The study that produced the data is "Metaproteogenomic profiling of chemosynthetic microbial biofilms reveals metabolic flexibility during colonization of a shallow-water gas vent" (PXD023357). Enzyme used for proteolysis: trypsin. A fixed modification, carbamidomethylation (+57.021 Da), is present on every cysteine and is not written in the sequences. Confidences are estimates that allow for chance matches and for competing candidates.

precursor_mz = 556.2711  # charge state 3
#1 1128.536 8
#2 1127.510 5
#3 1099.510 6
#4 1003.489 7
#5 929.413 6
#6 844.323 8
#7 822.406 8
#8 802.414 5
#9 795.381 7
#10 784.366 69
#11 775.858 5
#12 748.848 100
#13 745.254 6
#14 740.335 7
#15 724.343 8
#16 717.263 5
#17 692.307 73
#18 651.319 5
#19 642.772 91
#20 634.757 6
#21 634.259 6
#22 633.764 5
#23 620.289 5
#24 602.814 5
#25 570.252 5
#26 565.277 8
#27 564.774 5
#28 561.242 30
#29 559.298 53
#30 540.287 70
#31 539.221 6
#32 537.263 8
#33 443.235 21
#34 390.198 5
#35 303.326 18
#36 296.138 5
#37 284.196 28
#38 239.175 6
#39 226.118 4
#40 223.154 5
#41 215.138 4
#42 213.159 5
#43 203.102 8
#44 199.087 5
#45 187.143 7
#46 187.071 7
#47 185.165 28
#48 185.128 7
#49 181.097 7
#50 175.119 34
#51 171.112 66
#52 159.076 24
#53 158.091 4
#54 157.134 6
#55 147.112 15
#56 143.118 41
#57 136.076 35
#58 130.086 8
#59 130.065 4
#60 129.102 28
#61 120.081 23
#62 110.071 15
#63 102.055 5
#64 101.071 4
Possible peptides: {"VALVYGQMNEPPGNR, carrying a sodium ion in place of a proton (+21.982 Da) at an undetermined site": 0.90}
Fragment annotation:
175.119  y1
443.235  y4
540.287  y5
561.242  y10(2+)
642.772  y11(2+)
692.307  y12(2+)
748.848  y13(2+)
784.366  y14(2+)
171.112  b2
284.196  b3
1127.510  b10
158.091  y1-NH3
633.764  y11-H2O(2+)
634.259  y11-NH3(2+)
740.335  y13-NH3(2+)
775.858  y14-NH3(2+)
143.118  a2
157.134  int(AL-CO)
185.128  int(AL)
185.165  int(LV-CO)
213.159  int(LV)
101.071  immonium Q
136.076  immonium Y
634.757  y11-NH3(2+) isotope